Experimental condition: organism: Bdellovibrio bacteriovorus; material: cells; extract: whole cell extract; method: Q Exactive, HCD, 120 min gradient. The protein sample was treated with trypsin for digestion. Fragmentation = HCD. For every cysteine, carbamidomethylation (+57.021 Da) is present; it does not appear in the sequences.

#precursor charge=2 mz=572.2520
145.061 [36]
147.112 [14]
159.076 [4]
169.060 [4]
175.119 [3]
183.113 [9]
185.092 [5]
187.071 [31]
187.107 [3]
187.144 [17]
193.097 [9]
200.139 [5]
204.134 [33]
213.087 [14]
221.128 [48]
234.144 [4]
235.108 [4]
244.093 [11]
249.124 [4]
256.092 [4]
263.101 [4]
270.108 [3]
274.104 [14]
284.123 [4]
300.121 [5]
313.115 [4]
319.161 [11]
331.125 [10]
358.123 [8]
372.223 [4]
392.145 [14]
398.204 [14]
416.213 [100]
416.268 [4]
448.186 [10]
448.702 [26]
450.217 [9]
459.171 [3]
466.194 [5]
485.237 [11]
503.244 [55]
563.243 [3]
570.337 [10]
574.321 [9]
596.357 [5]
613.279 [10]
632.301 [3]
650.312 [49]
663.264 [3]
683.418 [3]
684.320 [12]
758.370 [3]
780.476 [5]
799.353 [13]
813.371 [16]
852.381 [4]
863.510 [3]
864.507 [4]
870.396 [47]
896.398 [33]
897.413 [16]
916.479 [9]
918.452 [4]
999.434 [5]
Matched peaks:
y(1) +K 147.112
y(2) +G 204.134
y(3) +D 319.161
y(4) +P 416.213
y(5) +S 503.244
y(6) +F 650.312
y(7) +Y 813.371
y(8) +G 870.396
y(9) +E 999.434
b(2) +SG 145.061
b(3) +E 274.104
b(4) +G 331.125
y(2)-NH3 187.107
y(4)-H2O 398.204
y(5)-H2O 485.237
y(6)-H2O 632.301
y(8)-H2O 852.381
b(3)-H2O 256.092
b(4)-H2O 313.115
p-H2O^2 563.243
internal-GE-CO 159.076
internal-GE-H2O 169.060
internal-SP 185.092
internal-GE 187.071
internal-PD 213.087
internal-FS 235.108
internal-GEG 244.093
internal-PDG 270.108
internal-SPD 300.121
What it could be:
1) SGEGYFSPDGK, very high, 99%
PTMs: none
Precursor error: +1.2 ppm
Backbone bonds with an ion: 9 of 10
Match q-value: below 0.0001